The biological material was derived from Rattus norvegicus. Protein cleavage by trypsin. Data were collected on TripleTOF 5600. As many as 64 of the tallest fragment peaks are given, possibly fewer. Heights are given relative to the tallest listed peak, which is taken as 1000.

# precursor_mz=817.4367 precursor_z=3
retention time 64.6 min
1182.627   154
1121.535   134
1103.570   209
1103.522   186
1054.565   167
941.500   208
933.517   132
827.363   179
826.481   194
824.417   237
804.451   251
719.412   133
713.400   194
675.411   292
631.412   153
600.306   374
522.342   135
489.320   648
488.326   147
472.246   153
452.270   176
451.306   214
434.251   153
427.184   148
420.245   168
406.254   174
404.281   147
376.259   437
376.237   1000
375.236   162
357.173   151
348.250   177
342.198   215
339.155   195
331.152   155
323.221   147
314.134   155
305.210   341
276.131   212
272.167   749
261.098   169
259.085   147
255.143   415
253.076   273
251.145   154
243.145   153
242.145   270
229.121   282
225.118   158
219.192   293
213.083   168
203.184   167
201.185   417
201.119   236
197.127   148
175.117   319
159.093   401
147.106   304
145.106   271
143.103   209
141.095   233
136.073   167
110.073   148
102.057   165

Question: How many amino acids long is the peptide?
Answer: Length: 18 residues.

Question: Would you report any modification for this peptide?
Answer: Yes. Reportable: an iTRAQ 8-plex tag on the N-terminus.

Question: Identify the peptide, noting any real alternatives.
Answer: [iTRAQ8plex]-ALWEETSFQLDLLQAEPR
Probability: 99%

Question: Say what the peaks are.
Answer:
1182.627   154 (y(10))
1121.535   134 (?)
1103.570   209 (b(7)-H2O)
1103.522   186 (?)
1054.565   167 (y(9))
941.500   208 (y(8))
933.517   132 (?)
827.363   179 (?)
826.481   194 (y(7))
824.417   237 (?)
804.451   251 (b(4))
719.412   133 (?)
713.400   194 (y(6))
675.411   292 (b(3))
631.412   153 (?)
600.306   374 (y(5))
522.342   135 (?)
489.320   648 (?)
488.326   147 (?)
472.246   153 (y(4))
452.270   176 (?)
451.306   214 (?)
434.251   153 (?)
427.184   148 (?)
420.245   168 (?)
406.254   174 (?)
404.281   147 (?)
376.259   437 (?)
376.237   1000 (?)
375.236   162 (?)
357.173   151 (internal-QLD)
348.250   177 (a(1))
342.198   215 (internal-LDL)
339.155   195 (?)
331.152   155 (?)
323.221   147 (?)
314.134   155 (?)
305.210   341 (whole tag)
276.131   212 (?)
272.167   749 (y(2))
261.098   169 (?)
259.085   147 (?)
255.143   415 (y(2)-NH3)
253.076   273 (?)
251.145   154 (?)
243.145   153 (?)
242.145   270 (?)
229.121   282 (?)
225.118   158 (?)
219.192   293 (?)
213.083   168 (?)
203.184   167 (?)
201.185   417 (?)
201.119   236 (?)
197.127   148 (?)
175.117   319 (y(1))
159.093   401 (W immonium)
147.106   304 (?)
145.106   271 (?)
143.103   209 (?)
141.095   233 (?)
136.073   167 (?)
110.073   148 (?)
102.057   165 (?)

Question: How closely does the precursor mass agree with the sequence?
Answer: Against the calculated m/z of 817.4338, the error is +3.5 ppm.

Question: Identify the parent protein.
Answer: Phosphoribosylformylglycinamidine synthase (Pfas, D4AB17), residues 1008 to 1025.